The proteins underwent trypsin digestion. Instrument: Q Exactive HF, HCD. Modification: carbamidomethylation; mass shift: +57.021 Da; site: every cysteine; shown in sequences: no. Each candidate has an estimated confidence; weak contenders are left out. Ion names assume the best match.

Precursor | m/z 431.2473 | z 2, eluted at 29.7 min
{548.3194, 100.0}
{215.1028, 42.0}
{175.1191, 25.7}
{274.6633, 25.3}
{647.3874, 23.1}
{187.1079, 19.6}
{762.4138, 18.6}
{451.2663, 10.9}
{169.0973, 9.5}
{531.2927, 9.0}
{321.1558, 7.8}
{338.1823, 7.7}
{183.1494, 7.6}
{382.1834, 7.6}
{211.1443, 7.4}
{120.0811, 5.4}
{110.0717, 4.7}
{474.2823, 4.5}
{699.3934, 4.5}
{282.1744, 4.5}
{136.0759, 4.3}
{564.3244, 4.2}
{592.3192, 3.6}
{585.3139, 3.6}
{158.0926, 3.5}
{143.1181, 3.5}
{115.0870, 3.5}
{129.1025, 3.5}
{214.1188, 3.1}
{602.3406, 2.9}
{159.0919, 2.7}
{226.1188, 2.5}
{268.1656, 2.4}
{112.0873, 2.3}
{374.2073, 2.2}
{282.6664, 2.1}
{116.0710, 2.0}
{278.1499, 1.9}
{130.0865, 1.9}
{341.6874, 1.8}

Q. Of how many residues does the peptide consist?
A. The peptide has 7 residues.

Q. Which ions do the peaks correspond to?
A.
ion	m/z
y1 +R	175.1191
y2 +Y	338.1823
y3 +L	451.2663
y4 +P	548.3194
y4²⁺	274.6633
y5 +V	647.3874
y6 +N[+0.9840]	762.4138
b2 +VN[+0.9840]	215.1028
y1-NH3	158.0926
y2-NH3	321.1558
y4-NH3	531.2927
a2	187.1079
internal PL-CO	183.1494
internal PL	211.1443
internal PLY	374.2073
R-NH3 immonium	112.0873
Y immonium	136.0759

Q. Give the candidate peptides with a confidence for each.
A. VN[+0.9840]VPLYR (prob. 99%)

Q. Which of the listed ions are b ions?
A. b2.

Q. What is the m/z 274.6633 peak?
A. The signal at m/z 274.6633 is annotated y4²⁺: the last 4 residues (PLYR), charge 2+.

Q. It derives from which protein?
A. Glutenin, low molecular weight subunit 1D1 (P10386, Triticum aestivum), residues 285 to 291; the same sequence is also encoded elsewhere (other genes: 129).